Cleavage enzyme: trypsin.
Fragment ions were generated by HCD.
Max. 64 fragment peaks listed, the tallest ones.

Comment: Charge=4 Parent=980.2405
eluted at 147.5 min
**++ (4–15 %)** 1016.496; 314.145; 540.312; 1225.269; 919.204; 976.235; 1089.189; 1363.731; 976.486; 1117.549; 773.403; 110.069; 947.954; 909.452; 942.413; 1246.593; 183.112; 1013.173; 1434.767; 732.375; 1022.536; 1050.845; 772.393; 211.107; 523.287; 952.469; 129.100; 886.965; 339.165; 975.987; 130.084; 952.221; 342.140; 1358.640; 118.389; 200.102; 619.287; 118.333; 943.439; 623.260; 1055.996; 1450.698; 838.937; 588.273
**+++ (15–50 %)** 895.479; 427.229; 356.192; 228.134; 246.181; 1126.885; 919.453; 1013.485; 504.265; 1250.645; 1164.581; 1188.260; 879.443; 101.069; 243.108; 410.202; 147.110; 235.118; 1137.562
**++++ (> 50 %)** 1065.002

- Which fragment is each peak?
  147.110 = y1 +K | 246.181 = y2 +V | 504.265 = y4 +EE | 619.287 = y5 +D | 732.375 = y6 +L | 879.443 = y7 +F | 1016.496 = y8 +H | 1117.549 = y9 +T | 1246.593 = y10 +E | 947.954 = y15^2 | 1065.002 = y17^2 +PH | 1358.640 = y23^2 | 1450.698 = y25^2 +AL | 1050.845 = y27^3 +LH | 1089.189 = y28^3 +D | 1126.885 = y29^3 +L | 1164.581 = y30^3 +L | 1188.260 = y31^3 +A | 228.134 = b2 +LN | 356.192 = b3 +Q | 427.229 = b4 +A | 540.312 = b5 +L | 895.479 = b17^2 | 130.084 = y1-NH3 | 1055.996 = y17-H2O^2 | 211.107 = b2-NH3 | 339.165 = b3-NH3 | 410.202 = b4-NH3 | 523.287 = b5-NH3 | 886.965 = b17-NH3^2 | 975.987 = prec-NH3^4 | 200.102 = internal QA | 235.118 = internal PH | 243.108 = internal NQ | 314.145 = internal NQA | 623.260 = internal PHLC(cam)D | 101.069 = imm Q | 110.069 = imm H | 976.235 = prec-NH3^4 M+1 | 976.486 = prec-NH3^4 M+2

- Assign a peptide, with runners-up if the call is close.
    LNQALLDLHALGSARTDPHLC(cam)DFLETHFLDEEVK (0.99)

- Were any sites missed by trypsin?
  1 found, after R15.

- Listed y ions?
  y1, y2, y4, y5, y6, y7, y8, y9, y10, y15, y17, y23, y25, y27, y28, y29, y30 and y31.